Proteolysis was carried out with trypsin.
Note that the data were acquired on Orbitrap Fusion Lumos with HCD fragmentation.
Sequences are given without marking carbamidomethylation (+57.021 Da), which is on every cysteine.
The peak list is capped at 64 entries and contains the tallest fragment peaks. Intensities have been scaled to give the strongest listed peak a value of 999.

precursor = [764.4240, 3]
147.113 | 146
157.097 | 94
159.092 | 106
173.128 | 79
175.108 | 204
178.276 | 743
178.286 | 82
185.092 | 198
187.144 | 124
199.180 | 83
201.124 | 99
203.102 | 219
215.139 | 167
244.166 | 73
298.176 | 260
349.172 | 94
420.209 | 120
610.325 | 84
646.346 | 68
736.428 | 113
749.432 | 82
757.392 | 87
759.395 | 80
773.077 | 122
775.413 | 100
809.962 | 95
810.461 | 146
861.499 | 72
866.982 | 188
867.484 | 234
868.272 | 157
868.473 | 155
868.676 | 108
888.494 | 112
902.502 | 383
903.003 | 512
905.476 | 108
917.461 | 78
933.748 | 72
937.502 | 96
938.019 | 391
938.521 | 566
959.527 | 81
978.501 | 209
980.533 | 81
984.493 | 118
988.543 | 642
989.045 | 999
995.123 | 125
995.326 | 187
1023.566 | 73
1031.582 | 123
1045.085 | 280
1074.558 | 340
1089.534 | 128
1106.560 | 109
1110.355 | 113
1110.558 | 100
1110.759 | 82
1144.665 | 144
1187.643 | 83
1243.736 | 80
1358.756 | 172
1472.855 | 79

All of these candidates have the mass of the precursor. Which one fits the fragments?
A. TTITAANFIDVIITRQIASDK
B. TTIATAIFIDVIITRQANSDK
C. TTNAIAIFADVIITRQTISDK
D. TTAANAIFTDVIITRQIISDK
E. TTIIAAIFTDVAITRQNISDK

Option A: TTITAANFIDVIITRQIASDK.

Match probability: 0.99
Peak identities:
- y1, 147.113
- a2, 175.108
- b2-H2O, 185.092
- b2, 203.102
- b3-H2O, 298.176
- y3, 349.172
- y4, 420.209
- y13^2, 736.428
- y14^2, 809.962
- y14^2 isotope, 810.461
- y15^2, 866.982
- y15^2 isotope, 867.484
- y16^2, 902.502
- y16^2 isotope, 903.003
- y17^2, 938.019
- y17^2 isotope, 938.521
- y18^2, 988.543
- y18^2 isotope, 989.045
- y9, 1031.582
- y19^2, 1045.085
- y10, 1144.665
- y11, 1243.736
- y12, 1358.756